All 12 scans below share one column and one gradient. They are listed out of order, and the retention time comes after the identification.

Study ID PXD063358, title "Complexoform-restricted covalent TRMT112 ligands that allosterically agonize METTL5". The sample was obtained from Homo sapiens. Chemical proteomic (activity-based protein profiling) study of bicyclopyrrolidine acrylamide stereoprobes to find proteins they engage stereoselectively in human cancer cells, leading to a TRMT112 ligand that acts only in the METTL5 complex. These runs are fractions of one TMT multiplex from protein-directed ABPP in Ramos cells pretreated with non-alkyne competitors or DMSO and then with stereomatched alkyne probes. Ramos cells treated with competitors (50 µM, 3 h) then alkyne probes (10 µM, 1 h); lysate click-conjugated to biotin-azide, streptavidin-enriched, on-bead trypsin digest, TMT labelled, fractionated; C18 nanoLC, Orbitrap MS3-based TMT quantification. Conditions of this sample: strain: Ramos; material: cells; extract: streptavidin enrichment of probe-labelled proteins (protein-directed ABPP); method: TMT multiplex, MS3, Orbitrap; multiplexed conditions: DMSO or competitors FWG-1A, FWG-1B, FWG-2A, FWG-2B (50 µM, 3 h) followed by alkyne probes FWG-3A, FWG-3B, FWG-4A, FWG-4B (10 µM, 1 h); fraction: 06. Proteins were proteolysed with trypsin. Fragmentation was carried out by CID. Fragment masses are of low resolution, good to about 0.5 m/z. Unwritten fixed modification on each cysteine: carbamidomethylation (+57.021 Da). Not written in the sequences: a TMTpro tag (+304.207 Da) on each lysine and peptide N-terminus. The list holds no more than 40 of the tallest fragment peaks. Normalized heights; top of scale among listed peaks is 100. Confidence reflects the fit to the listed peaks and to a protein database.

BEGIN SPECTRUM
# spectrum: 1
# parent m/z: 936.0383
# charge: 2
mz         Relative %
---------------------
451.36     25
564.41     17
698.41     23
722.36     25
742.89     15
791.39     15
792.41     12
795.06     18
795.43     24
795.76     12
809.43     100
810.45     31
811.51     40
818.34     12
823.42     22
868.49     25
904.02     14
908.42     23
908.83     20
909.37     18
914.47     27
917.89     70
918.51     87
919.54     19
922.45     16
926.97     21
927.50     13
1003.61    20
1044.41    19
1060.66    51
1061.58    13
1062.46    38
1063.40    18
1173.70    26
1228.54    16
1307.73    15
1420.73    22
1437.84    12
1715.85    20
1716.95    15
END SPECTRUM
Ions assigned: 451.36 [y1+]; 564.41 [y2+]; 698.41 [b3+]; 811.51 [b4+]; 868.49 [b5+]; 926.97 [precursor-H2O++]; 1003.61 [y6+]; 1060.66 [y7+]; 1173.70 [y8+]; 1307.73 [b9+]; 1420.73 [b10+]; 1437.84 [y10+]
Match: ETYLGPNEVLK
Confidence in the match: 0.99
Retention time: 75.0 min

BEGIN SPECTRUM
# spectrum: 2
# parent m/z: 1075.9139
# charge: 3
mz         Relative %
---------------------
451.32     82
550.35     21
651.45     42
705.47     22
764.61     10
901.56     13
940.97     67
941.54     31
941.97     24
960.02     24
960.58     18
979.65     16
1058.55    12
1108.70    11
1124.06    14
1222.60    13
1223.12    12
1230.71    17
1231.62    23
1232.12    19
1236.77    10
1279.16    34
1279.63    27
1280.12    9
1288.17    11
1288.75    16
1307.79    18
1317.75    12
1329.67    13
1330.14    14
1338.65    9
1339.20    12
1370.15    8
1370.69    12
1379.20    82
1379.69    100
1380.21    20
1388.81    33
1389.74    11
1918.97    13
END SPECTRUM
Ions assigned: 451.32 [y1+]; 550.35 [y2+]; 651.45 [y3+]; 705.47 [b4+]; 764.61 [y4+]; 901.56 [b6+]; 960.02 [b16++]; 979.65 [y6+]; 1108.70 [y7+]; 1124.06 [b19++]; 1222.60 [b21-H2O++]; 1230.71 [b9+]; 1231.62 [b21++]; 1236.77 [y8+]; 1279.16 [b22-H2O++]; 1288.17 [b22++]; 1307.79 [y9+]; 1317.75 [b10+]; 1329.67 [b23-H2O++]; 1338.65 [b23++]; 1370.69 [b11-H2O+]; 1379.69 [b24-H2O++]; 1388.81 [b11+]; 1389.74 [b11+ M+1]; 1918.97 [b16+]
Match: LSAEPVTDLSASDTQVAQENTLTVK
Confidence in the match: 0.99
Retention time: 101.4 min

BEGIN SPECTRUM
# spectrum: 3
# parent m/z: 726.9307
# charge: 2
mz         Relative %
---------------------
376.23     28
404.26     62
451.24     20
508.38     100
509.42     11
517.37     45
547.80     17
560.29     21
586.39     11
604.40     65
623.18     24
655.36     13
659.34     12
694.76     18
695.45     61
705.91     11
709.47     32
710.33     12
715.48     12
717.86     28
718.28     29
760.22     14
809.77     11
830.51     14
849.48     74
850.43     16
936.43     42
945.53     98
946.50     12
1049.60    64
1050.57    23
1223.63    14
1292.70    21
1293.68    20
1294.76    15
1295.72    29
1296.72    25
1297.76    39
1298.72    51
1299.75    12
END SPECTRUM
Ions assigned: 376.23 [a1+]; 404.26 [b1+]; 451.24 [y1+]; 508.38 [y2+]; 509.42 [y2+ M+1]; 517.37 [b2+]; 586.39 [b3-H2O+]; 604.40 [b3+]; 717.86 [precursor-H2O++]; 830.51 [b5+]; 849.48 [y5+]; 850.43 [y5+ M+1]; 936.43 [y6+]; 945.53 [b6+]; 946.50 [b6+ M+1]; 1049.60 [y7+]; 1050.57 [y7+ M+1]
Match: VLSPEDGK
Confidence in the match: 0.99
Retention time: 42.7 min

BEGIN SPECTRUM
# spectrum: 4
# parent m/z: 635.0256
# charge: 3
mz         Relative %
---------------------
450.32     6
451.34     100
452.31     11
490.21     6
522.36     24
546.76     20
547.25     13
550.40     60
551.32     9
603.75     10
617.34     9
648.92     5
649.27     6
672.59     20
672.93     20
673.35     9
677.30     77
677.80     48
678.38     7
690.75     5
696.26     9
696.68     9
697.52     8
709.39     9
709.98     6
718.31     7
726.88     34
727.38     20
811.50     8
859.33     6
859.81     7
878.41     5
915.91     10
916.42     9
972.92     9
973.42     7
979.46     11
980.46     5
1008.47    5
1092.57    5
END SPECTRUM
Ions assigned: 451.34 [y1+]; 452.31 [y1+ M+1]; 490.21 [b6++]; 546.76 [b7++]; 550.40 [y2+]; 551.32 [y2+ M+1]; 603.75 [b8++]; 649.27 [y8++]; 677.30 [b9++]; 726.88 [b10++]; 811.50 [y4+]; 979.46 [b6+]; 980.46 [b6+ M+1]; 1092.57 [b7+]
Match: TVTDEEINFVK
Confidence in the match: 0.99
Retention time: 78.4 min

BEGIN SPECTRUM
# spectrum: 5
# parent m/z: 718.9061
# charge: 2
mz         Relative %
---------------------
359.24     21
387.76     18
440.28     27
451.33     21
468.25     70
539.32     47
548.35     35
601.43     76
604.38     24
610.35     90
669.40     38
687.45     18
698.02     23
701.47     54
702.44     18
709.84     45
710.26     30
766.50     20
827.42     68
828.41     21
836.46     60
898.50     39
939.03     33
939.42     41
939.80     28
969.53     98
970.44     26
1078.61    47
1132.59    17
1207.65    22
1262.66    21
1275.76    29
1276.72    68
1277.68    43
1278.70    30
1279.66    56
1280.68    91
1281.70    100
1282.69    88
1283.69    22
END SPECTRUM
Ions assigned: 359.24 [y3+]; 440.28 [a1+]; 468.25 [b1+]; 539.32 [b2+]; 601.43 [y5+]; 610.35 [b3+]; 709.84 [precursor-H2O++]; 827.42 [y7+]; 828.41 [y7+ M+1]; 836.46 [b5+]; 898.50 [y8+]; 969.53 [y9+]; 970.44 [y9+ M+1]; 1078.61 [b7+]; 1262.66 [b9+]
Match: YAAPELEIAR
Confidence in the match: 0.99
Retention time: 62.2 min

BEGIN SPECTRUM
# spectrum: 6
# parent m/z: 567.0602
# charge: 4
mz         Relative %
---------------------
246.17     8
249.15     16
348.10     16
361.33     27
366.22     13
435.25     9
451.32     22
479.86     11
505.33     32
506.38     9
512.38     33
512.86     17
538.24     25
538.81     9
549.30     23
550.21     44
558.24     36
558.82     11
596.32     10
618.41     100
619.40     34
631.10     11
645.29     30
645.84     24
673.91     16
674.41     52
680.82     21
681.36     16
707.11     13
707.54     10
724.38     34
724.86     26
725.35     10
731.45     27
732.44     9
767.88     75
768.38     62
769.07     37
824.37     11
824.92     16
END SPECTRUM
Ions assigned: 451.32 [y1+]; 505.33 [b2+]; 506.38 [b2+ M+1]; 512.38 [y12+++]; 538.24 [b8++ or y7++]; 550.21 [y13+++ or y2+]; 618.41 [b3+]; 619.40 [b3+ M+1]; 645.29 [y9++]; 680.82 [y10++]; 724.38 [y11++]; 731.45 [b4+]; 732.44 [b4+ M+1]; 767.88 [y12++]; 824.92 [y13++]
Match: EALLSSAVDHGSDEVK
Confidence in the match: 0.99
Retention time: 51.5 min

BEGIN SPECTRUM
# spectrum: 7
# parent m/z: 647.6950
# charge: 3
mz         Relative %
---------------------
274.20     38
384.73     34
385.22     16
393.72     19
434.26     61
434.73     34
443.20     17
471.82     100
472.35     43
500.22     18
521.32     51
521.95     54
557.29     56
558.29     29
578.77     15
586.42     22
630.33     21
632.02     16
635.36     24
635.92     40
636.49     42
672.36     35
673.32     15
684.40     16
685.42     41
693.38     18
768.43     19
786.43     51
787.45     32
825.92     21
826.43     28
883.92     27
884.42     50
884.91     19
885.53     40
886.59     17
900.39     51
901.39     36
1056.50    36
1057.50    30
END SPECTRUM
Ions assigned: 274.20 [y2+]; 393.72 [y7++ or b5++]; 443.20 [y4-NH3+]; 500.22 [y9++]; 521.32 [b8++]; 557.29 [y5+]; 578.77 [y11++ or b9++]; 586.42 [b3+]; 635.36 [b10++]; 672.36 [y6+]; 673.32 [y6+ M+1]; 685.42 [b4+]; 693.38 [b11++]; 786.43 [y7+ or b5+]; 825.92 [b14-H2O++ or b14-NH3++]; 884.42 [b15++]; 900.39 [y8+]; 901.39 [y8+ M+1]; 1056.50 [y10+]; 1057.50 [y10+ M+1]
Match: APIVTVGVNNDPADVR
Confidence in the match: 0.99
Retention time: 67.5 min

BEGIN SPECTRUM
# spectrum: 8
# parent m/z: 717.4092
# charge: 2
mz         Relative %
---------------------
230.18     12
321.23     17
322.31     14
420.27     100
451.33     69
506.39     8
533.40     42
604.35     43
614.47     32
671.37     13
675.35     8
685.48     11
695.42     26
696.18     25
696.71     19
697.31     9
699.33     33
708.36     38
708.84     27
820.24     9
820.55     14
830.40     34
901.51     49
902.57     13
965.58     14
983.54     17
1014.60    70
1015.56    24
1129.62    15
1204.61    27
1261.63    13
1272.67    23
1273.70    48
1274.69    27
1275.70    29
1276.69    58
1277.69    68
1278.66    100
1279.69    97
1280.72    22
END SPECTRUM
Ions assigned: 420.27 [b1+]; 451.33 [y1+]; 533.40 [b2+]; 604.35 [b3+]; 614.47 [y2+]; 708.36 [precursor-H2O++]; 820.55 [b5+]; 830.40 [y4+]; 901.51 [y5+]; 902.57 [y5+ M+1]; 965.58 [b6-H2O+]; 983.54 [b6+]; 1014.60 [y6+]; 1015.56 [y6+ M+1]
Match: DIADTYK
Confidence in the match: 0.98
Retention time: 42.2 min

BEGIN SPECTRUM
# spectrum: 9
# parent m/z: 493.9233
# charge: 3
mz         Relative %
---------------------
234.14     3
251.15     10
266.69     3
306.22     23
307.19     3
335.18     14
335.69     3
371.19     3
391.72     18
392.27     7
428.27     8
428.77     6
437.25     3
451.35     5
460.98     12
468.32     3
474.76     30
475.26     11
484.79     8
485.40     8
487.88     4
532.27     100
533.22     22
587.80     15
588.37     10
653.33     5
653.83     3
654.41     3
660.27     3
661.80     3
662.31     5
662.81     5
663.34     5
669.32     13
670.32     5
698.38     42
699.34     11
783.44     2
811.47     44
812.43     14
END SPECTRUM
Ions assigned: 266.69 [y4++]; 306.22 [y2+]; 335.18 [y5++]; 391.72 [y6++]; 468.32 [b1+]; 474.76 [b5++]; 532.27 [y4+]; 533.22 [y4+ M+1]; 587.80 [b7++]; 653.33 [b8++]; 669.32 [y5+]; 698.38 [b3+]; 699.34 [b3+ M+1]; 811.47 [b4+]; 812.43 [b4+ M+1]
Match: YTEIHPEMR
Confidence in the match: 0.99
Retention time: 27.1 min

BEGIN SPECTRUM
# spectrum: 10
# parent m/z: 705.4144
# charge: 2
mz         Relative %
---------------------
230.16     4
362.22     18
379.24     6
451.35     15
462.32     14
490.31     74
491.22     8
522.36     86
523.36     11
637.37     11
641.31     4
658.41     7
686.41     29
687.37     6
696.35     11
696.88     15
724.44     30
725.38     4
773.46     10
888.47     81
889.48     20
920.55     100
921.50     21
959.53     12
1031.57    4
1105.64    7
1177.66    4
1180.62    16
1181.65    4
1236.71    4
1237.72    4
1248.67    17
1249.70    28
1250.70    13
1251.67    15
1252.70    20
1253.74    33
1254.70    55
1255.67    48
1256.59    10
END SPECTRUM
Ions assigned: 362.22 [b1+]; 451.35 [y1+]; 462.32 [a2+]; 490.31 [b2+]; 491.22 [b2+ M+1]; 522.36 [y2+]; 523.36 [y2+ M+1]; 637.37 [y3+]; 658.41 [a4+]; 686.41 [b4+]; 687.37 [b4+ M+1]; 696.35 [precursor-H2O++]; 724.44 [y4+]; 725.38 [y4+ M+1]; 773.46 [b5+]; 888.47 [b6+]; 889.48 [b6+ M+1]; 920.55 [y6+]; 921.50 [y6+ M+1]; 959.53 [b7+]; 1031.57 [y7-NH3+]
Match: GQPVSDAK
Confidence in the match: 0.99
Retention time: 21.8 min

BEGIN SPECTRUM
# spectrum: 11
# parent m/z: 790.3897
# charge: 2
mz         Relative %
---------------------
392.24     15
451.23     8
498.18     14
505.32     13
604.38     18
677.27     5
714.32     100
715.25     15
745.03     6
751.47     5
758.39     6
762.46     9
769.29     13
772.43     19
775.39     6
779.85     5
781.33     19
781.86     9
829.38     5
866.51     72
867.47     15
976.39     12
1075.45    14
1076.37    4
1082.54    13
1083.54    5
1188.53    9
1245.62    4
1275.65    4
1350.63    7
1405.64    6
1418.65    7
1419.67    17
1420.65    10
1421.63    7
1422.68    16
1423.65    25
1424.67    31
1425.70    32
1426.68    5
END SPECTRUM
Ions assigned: 392.24 [b1+]; 498.18 [y3+]; 505.32 [b2+]; 604.38 [b3+]; 714.32 [y5+]; 715.25 [y5+ M+1]; 751.47 [b4+]; 781.33 [precursor-H2O++]; 829.38 [y6+]; 866.51 [b5+]; 867.47 [b5+ M+1]; 976.39 [y7+]; 1075.45 [y8+]; 1076.37 [y8+ M+1]; 1082.54 [b7+]; 1083.54 [b7+ M+1]; 1188.53 [y9+]; 1245.62 [b8+]; 1405.64 [b9+]
Match: SIVFDSEYCR
Confidence in the match: 0.99
Retention time: 57.5 min

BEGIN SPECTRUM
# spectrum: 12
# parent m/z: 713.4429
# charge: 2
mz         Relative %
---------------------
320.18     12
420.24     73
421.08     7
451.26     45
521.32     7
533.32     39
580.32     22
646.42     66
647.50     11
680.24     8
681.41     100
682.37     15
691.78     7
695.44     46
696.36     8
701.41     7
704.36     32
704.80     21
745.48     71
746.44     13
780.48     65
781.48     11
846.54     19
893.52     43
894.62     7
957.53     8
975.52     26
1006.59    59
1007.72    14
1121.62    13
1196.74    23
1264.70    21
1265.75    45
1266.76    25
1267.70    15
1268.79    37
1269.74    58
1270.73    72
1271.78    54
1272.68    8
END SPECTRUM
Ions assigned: 420.24 [b1+]; 421.08 [b1+ M+1]; 451.26 [y1+]; 533.32 [b2+]; 580.32 [y2+]; 646.42 [b3+]; 647.50 [b3+ M+1]; 681.41 [y3+]; 682.37 [y3+ M+1]; 704.36 [precursor-H2O++]; 745.48 [b4+]; 746.44 [b4+ M+1]; 780.48 [y4+]; 781.48 [y4+ M+1]; 846.54 [b5+]; 893.52 [y5+]; 894.62 [y5+ M+1]; 957.53 [b6-H2O+]; 975.52 [b6+]; 1006.59 [y6+]; 1007.72 [y6+ M+1]
Match: DILVTEK
Confidence in the match: 0.99
Retention time: 59.7 min